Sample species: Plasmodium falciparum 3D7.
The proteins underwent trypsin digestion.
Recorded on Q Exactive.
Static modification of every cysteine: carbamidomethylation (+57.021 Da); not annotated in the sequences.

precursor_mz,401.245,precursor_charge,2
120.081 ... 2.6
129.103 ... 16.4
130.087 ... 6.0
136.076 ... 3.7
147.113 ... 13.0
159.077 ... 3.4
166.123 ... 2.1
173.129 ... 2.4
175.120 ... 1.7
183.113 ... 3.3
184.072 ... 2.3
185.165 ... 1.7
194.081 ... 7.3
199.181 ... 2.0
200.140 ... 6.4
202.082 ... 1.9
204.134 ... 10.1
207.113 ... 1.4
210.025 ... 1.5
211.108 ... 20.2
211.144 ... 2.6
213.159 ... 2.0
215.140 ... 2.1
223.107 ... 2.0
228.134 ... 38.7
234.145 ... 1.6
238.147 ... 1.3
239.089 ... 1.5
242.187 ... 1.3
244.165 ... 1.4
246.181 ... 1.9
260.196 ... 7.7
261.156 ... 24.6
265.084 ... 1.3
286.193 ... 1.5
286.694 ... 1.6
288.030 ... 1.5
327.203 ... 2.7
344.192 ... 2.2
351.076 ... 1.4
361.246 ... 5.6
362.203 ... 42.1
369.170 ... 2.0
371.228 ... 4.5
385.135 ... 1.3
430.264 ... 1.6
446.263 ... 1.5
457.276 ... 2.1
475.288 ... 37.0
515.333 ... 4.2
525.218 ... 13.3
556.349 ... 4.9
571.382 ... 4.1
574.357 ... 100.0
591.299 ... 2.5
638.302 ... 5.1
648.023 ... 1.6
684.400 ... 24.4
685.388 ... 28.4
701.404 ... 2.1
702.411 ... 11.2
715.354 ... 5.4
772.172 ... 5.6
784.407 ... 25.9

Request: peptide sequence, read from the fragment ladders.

Precursor at m/z 401.245 and 2+, hence neutral mass 800.475 Da.

y series from the C-terminal end, starting value H2O + H+ (19.018):
y1 147.113: +128.095 = K
y2 204.134: +57.021 = G
y3 261.156: +57.022 = G
y4 362.203: +101.047 = T
y5 475.288: +113.085 = L/I
y6 574.357: +99.069 = V
y7 702.411: +128.054 = Q
MH+ minus the last y ion: 99.07 = V

The b series goes from the N-terminus, and its starting value is a proton (1.007):
b2 228.134: +227.127 = perhaps A + R, or L/I + N, or Q + V (order unknown)
b3 327.203: +99.069 = V

For the matched peptide, VQVLTGGK, the calculated mass is 800.476 Da. The ladders do not distinguish L from I.

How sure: 0.99
Fragment annotation:
147.113	y1
204.134	y2
261.156	y3
362.203	y4
475.288	y5
238.147	y5++
574.357	y6
702.411	y7
228.134	b2
327.203	b3
129.103	y1-H2O
130.087	y1-NH3
344.192	y4-H2O
457.276	y5-H2O
556.349	y6-H2O
684.400	y7-H2O
685.388	y7-NH3
211.108	b2-NH3
200.140	a2
159.077	internal-TG
185.165	internal-VL-CO
213.159	internal-VL
215.140	internal-LT
371.228	internal-VLTG